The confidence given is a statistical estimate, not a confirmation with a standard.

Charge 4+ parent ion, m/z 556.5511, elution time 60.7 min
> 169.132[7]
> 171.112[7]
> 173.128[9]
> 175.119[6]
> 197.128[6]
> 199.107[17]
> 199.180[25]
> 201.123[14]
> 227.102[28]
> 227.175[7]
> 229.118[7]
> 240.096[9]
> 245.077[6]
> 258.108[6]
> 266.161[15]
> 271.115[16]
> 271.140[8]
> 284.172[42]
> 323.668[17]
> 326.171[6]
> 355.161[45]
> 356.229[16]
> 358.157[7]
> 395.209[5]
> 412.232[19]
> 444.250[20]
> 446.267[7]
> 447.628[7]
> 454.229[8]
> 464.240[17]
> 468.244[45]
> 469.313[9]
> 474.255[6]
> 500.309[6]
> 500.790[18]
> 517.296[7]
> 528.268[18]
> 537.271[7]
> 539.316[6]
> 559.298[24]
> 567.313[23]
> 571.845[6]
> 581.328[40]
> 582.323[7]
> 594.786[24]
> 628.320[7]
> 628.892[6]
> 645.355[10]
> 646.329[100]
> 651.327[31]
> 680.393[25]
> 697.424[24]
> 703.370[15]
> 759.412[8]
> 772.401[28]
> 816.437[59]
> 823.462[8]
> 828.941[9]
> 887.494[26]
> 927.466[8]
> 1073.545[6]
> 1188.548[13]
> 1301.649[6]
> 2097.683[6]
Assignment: VPEQLLK(gg)LDEQGLSFQHK [99%]
Calculated mass: 2222.1695 Da
Precursor mass error: +2.6 ppm
Intensity explained: 79%
Bond coverage: 14 of 17
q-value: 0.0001
Protein match: Signal-induced proliferation-associated 1-like protein 2 (Sipa1l2, Q80TE4)
Protein positions: 592-609
Species: Mus musculus
Measured neutral mass: 2222.175 Da
Residues whose order the peaks leave open: V1-P2, E10-Q11, H17-K18
Matched peaks: {"y5": 646.329, "y7": 816.437, "int. PEQL": 468.244, "int. PEQ": 355.161, "y2": 284.172, "int. PEQLL": 581.328, "y11++": 651.327, "y12++": 772.401, "int. PE": 227.102, "b6": 680.393, "int. LL-CO": 199.180, "y10++": 594.786, "y4": 559.298, "b5": 567.313, "y3": 412.232, "y9-H2O++": 528.268, "y5++": 323.668, "y8-NH3++": 464.240, "int. PE-CO": 199.107, "int. LK(gg)": 356.229, "y2-H2O": 266.161, "int. LS": 201.123, "y13++": 828.941, "int. EQ-H2O": 240.096, "int. LS-CO": 173.128, "int. LLK(gg)": 469.313, "y8-NH3": 927.466, "b4": 454.229, "y6": 759.412, "int. PEQLLK(gg)": 823.462, "y5-H2O": 628.320, "y9++": 537.271, "int. GL": 171.112, "int. LL": 227.175, "a2": 169.132, "int. LD": 229.118, "y9": 1073.545, "a5": 539.316, "b2": 197.128, "b3": 326.171, "int. EQ": 258.108, "int. DE": 245.077, "y11": 1301.649}

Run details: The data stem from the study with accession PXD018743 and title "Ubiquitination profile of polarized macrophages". The sample was prepared from Mus musculus. The sample: material: macrophages; treatment: lipopolysaccharide; extract: K-ε-GG ubiquitin remnant peptide enrichment. Digestion protease: trypsin. Acquired on Q Exactive with HCD.